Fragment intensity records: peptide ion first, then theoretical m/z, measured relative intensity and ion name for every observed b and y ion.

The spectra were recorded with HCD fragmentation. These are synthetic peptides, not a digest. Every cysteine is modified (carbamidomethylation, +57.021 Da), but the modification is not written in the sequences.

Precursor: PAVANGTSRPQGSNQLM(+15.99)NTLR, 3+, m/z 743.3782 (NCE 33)
169.097	999	b2
175.119	351	y1
268.166	433	b3
339.203	89	b4
389.251	66	y3
809.410	76	y14++
888.445	704	y16++
1374.679	77	y12

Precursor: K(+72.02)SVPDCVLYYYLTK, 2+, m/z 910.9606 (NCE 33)
147.113	678	y1
248.160	266	y2
288.155	836	b2
361.245	222	y3
387.224	999	b3
524.308	560	y4
687.371	206	y5
850.435	251	y6

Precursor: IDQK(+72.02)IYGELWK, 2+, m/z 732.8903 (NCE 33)
147.113	338	y1
229.118	197	b2
333.192	539	y2
357.177	263	b3
446.276	262	y3
554.805	17	y8++
557.293	375	b4
575.319	75	y4
632.340	502	y5
659.838	12	b10++
670.377	28	b5
795.404	999	y6
833.440	9	b6
890.462	21	b7
908.488	715	y7
1019.504	29	b8
1108.604	339	y8
1236.662	67	y9
1351.689	154	y10

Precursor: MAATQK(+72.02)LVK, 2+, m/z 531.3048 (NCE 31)
147.113	692	y1
203.085	960	b2
246.181	266	y2
274.122	334	b3
359.265	123	y3
375.170	25	b4
394.747	31	y6++
559.381	290	y4
687.440	175	y5
703.344	77	b6
788.488	632	y6
859.525	999	y7
915.497	7	b8
930.562	859	y8

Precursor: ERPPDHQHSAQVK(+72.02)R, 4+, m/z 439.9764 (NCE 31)
175.119	699	y1
188.121	5	y2++
192.106	5	b3++
237.655	58	y3++
254.149	21	y6+++
286.151	164	b2
298.145	30	b5++
301.685	21	y4++
333.158	188	b8+++
337.203	25	y5++
362.169	236	b9+++
375.235	999	y2
385.848	94	b10+++
388.207	49	y9+++
428.534	375	b11+++
449.249	14	y7++
474.303	911	y3
480.257	27	b4
491.252	174	y12+++
499.234	432	b8++
513.278	38	y8++
542.750	163	b9++
543.285	7	y13+++
578.268	121	b10++
581.807	78	y9++
595.283	288	b5
602.362	451	y4
639.321	39	y10++
642.297	125	b11++
673.399	179	y5
732.342	115	b6
760.431	59	y6
860.401	125	b7

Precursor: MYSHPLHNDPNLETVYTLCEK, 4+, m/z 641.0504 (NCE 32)
147.113	177	y1
276.155	183	y2
295.111	79	b2
382.143	63	b3
407.194	109	y6++
436.186	442	y3
436.193	442	b11+++
507.252	45	y8++
519.202	162	b4
548.237	342	b9++
549.270	385	y4
596.764	107	b10++
616.255	6	b5
650.318	676	y5
653.785	513	b11++
710.327	320	b12++
729.339	20	b6
774.849	257	b13++
813.381	999	y6
825.372	111	b14++
866.398	117	b7
912.450	118	y7
956.438	47	b16++
980.441	40	b8
1013.497	255	y8
1095.468	156	b9
1142.540	33	y9

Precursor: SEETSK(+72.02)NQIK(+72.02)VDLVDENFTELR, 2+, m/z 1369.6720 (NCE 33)
175.119	332	y1
217.082	201	b2
288.203	324	y2
417.246	102	y3
447.172	160	b4
518.293	205	y4
665.362	171	y5
779.405	176	y6
848.363	116	b7
908.447	628	y7
976.422	210	b8
1023.474	610	y8
1122.543	383	y9
1235.627	490	y10
1350.654	999	y11
1449.722	581	y12
1649.838	933	y13
1762.922	215	y14

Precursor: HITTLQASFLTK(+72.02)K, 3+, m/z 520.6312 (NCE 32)
147.113	999	y1
251.150	661	b2
281.184	115	y4++
283.668	168	b5++
347.229	473	y2
347.698	347	b6++
352.198	125	b3
354.718	85	y5++
383.216	624	b7++
426.732	74	b8++
448.277	788	y3
453.246	669	b4
497.782	59	y8++
500.267	15	b9++
561.361	879	y4
566.330	662	b5
607.332	31	b11++
694.388	638	b6
708.429	566	y5
765.425	57	b7
795.461	522	y6
852.457	151	b8
866.498	597	y7
994.557	56	y8

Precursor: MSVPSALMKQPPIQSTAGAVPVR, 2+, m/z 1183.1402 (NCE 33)
175.119	124	y1
318.148	41	b3
371.240	147	y3
470.309	48	y4
646.870	99	y13++
985.543	40	y10
1195.679	58	y12
1292.732	999	y13
1420.791	150	y14

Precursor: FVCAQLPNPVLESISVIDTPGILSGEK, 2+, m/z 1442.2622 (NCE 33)
147.113	52	y1
247.144	67	b2
407.175	360	b3
420.209	286	y4
478.212	97	b4
533.293	274	y5
606.270	271	b5
703.398	70	y7
719.354	194	b6
800.451	999	y8
901.499	512	y9
1016.526	195	y10
1129.610	329	y11
1228.678	95	y12
1315.710	330	y13
1515.826	89	y15
1644.869	107	y16

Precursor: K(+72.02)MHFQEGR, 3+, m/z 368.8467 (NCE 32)
175.119	899	y1
181.095	90	y3++
232.140	591	y2
245.124	17	y4++
308.649	16	b4++
318.659	84	y5++
332.164	210	b2
361.183	999	y3
372.679	88	b5++
387.188	950	y6++
437.200	7	b6++
452.708	632	y7++
469.223	932	b3
489.242	738	y4
616.291	118	b4
636.310	759	y5
744.350	35	b5
773.369	110	y6
904.409	8	y7

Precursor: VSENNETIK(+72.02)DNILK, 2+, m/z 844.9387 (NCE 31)
147.113	732	y1
187.108	308	b2
260.197	988	y2
316.150	138	b3
373.281	138	y3
430.193	154	b4
487.324	498	y4
544.236	314	b5
602.351	754	y5
751.888	38	y12++
774.326	83	b7
802.467	999	y6
887.411	47	b8
915.551	562	y7
1016.599	828	y8
1145.641	203	y9
1259.684	340	y10
1373.727	235	y11
1429.681	9	b12